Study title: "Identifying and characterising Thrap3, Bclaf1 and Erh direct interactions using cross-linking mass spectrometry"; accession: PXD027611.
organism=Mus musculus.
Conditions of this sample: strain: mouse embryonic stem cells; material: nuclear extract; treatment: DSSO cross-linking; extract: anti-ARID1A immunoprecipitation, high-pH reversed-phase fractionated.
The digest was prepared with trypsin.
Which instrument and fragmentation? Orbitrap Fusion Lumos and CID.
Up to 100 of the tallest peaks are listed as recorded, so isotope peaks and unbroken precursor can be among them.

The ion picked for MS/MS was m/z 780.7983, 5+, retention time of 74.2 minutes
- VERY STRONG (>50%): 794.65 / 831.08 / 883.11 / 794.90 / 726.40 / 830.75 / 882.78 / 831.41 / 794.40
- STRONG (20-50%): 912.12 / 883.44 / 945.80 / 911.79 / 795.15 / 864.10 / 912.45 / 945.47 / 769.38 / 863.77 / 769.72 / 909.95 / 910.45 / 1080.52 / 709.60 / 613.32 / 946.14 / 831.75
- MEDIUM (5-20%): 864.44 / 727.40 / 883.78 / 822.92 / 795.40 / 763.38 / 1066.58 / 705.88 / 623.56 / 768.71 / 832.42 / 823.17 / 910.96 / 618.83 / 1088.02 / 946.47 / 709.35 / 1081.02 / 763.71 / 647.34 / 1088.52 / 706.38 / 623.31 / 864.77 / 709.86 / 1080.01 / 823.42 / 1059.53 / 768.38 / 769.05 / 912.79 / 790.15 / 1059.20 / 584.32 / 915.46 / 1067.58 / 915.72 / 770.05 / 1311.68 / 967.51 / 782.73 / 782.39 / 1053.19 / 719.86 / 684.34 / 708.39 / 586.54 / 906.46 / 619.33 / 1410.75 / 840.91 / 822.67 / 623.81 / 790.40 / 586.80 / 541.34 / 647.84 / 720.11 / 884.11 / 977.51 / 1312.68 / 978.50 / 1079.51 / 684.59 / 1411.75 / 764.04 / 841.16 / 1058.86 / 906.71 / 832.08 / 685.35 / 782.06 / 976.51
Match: LEAGELLPSGVTSGVFPAEQVPHGPHHQADTEAPVVAR, confident, 99%
PTMs: none | Monoisotopic mass: 3898.9602 Da | Explained intensity: 55% | Bond coverage: 12 of 37 | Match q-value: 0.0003 | Protein: Little elongation complex subunit 1 (Ice1, E9Q286) | Organism: Mus musculus | Residues whose order the peaks leave open: L1-L6, P8-G10, F16-V21, P22-H26, Q28-A33, P34-R38
Peak labels:
y5	541.34
y12(2+)	647.34
y17(2+)	909.95
y23(3+)	830.75
y24(3+)	863.77
y25(3+)	882.78
y26(3+)	911.79
y27(3+)	945.47
y31(3+)	1058.86
b6	613.32
b7	726.40
b10	967.51
b11	1066.58
b14	1311.68
b15	1410.75
b27(3+)	915.46
b7-18	708.39
y12(2+) isotope	647.84
b7 isotope	727.40
y23(3+) isotope	831.08
y23(3+) 2nd isotope	831.41
y23(3+) 3rd isotope	831.75
y24(3+) isotope	864.10
y24(3+) 2nd isotope	864.44
y24(3+) 3rd isotope	864.77
y25(3+) isotope	883.11
y25(3+) 2nd isotope	883.44
y25(3+) 3rd isotope	883.78
y17(2+) isotope	910.45
y17(2+) 2nd isotope	910.96
y26(3+) isotope	912.12
y26(3+) 2nd isotope	912.45
y26(3+) 3rd isotope	912.79
y27(3+) isotope	945.80
y27(3+) 2nd isotope	946.14
y27(3+) 3rd isotope	946.47
y31(3+) isotope	1059.20
y31(3+) 2nd isotope	1059.53
b11 isotope	1067.58
b14 isotope	1312.68
b15 isotope	1411.75